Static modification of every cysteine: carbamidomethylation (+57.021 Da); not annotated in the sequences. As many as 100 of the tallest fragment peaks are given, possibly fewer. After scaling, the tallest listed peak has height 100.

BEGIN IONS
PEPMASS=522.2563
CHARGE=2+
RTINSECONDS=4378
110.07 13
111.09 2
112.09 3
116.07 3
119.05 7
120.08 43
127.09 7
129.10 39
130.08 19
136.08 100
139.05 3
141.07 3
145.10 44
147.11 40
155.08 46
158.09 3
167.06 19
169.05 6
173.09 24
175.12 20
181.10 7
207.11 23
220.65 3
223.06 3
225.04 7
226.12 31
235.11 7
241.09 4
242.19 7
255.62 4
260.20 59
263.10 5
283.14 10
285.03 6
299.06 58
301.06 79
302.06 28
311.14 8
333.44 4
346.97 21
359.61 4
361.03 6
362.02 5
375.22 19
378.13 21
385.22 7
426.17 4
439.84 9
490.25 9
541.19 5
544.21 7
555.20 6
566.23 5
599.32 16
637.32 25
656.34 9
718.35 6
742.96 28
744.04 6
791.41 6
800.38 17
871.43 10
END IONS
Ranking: {"ATAYFDN(deam)LK": "99%"}
Mods: deamidation on N7
Formula: C48H70N10O16
Mass error: +0.9 ppm
Explained intensity: 52%
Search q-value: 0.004
Source protein: Cell wall glycoprotein (CKM354_000458700, A0A9P3CK71)
Labelled peaks:
immonium Y: 136.08
y2+: 260.20
b2-H2O+: 155.08
a2+: 145.10
immonium F: 120.08
y1+: 147.11
b3-H2O+: 226.12
y5+: 637.32
b2+: 173.09
int AY-CO: 207.11
int FDN(deam): 378.13
y3+: 375.22
y6+: 800.38
int YF-CO: 283.14
y4+: 490.25
int YF: 311.14
int AY: 235.11
y2-H2O+: 242.19
int YFDN(deam): 541.19
int FD: 263.10
int YFD: 426.17

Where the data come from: The sample was obtained from Cercospora armoraciae. Sample conditions: material: hyphal exudate droplets; medium: potato dextrose agar; time: 20 days growth. Proteolytic enzyme: trypsin. Spectra from Orbitrap Fusion Lumos.